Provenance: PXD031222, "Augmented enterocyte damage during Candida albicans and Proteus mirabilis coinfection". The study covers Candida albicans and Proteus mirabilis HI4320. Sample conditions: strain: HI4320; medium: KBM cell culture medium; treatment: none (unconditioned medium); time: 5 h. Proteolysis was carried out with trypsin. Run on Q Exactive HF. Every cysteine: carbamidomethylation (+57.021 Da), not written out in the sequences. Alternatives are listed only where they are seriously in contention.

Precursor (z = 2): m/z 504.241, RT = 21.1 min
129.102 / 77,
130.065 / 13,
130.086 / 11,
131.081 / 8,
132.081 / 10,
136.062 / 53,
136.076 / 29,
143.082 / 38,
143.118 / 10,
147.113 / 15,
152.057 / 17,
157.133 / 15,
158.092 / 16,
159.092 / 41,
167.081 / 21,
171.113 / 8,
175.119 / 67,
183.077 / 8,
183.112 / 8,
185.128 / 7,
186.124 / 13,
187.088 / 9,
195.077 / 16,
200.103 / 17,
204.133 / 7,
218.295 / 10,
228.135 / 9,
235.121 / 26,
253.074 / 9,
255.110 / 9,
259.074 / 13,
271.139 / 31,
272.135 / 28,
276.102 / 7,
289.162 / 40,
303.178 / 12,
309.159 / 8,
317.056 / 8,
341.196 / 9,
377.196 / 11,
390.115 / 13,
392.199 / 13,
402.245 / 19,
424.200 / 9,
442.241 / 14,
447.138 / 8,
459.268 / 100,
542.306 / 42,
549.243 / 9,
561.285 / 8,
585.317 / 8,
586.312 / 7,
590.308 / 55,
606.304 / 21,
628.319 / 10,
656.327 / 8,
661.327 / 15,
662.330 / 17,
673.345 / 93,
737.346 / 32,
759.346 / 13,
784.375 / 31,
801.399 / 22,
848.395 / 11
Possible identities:
  AAQM(ox)MGINR [75%]
  AAQMM(ox)GINR [25%]
The doubt is over which residue is modified.
Protein: DNA-binding protein Fis (fis, B4EX21); Position in protein: 77-85; Species: Proteus mirabilis; Precursor neutral mass: 1006.467 Da
Fragment ions under the best match:
129.102 / 77 <none>,
130.065 / 13 <none>,
130.086 / 11 <none>,
131.081 / 8 <none>,
132.081 / 10 <none>,
136.062 / 53 <none>,
136.076 / 29 <none>,
143.082 / 38 <b2>,
143.118 / 10 <none>,
147.113 / 15 <none>,
152.057 / 17 <none>,
157.133 / 15 <none>,
158.092 / 16 <y1-NH3>,
159.092 / 41 <none>,
167.081 / 21 <none>,
171.113 / 8 <none>,
175.119 / 67 <y1>,
183.077 / 8 <none>,
183.112 / 8 <none>,
185.128 / 7 <none>,
186.124 / 13 <none>,
187.088 / 9 <none>,
195.077 / 16 <none>,
200.103 / 17 <none>,
204.133 / 7 <none>,
218.295 / 10 <none>,
228.135 / 9 <none>,
235.121 / 26 <none>,
253.074 / 9 <none>,
255.110 / 9 <none>,
259.074 / 13 <none>,
271.139 / 31 <b3>,
272.135 / 28 <y2-NH3>,
276.102 / 7 <none>,
289.162 / 40 <y2>,
303.178 / 12 <none>,
309.159 / 8 <none>,
317.056 / 8 <none>,
341.196 / 9 <none>,
377.196 / 11 <none>,
390.115 / 13 <none>,
392.199 / 13 <none>,
402.245 / 19 <y3>,
424.200 / 9 <none>,
442.241 / 14 <y4-NH3>,
447.138 / 8 <none>,
459.268 / 100 <y4>,
542.306 / 42 <none>,
549.243 / 9 <none>,
561.285 / 8 <none>,
585.317 / 8 <none>,
586.312 / 7 <none>,
590.308 / 55 <y5>,
606.304 / 21 <none>,
628.319 / 10 <none>,
656.327 / 8 <none>,
661.327 / 15 <none>,
662.330 / 17 <none>,
673.345 / 93 <y6-CH4SO>,
737.346 / 32 <y6>,
759.346 / 13 <none>,
784.375 / 31 <none>,
801.399 / 22 <y7-CH4SO>,
848.395 / 11 <none>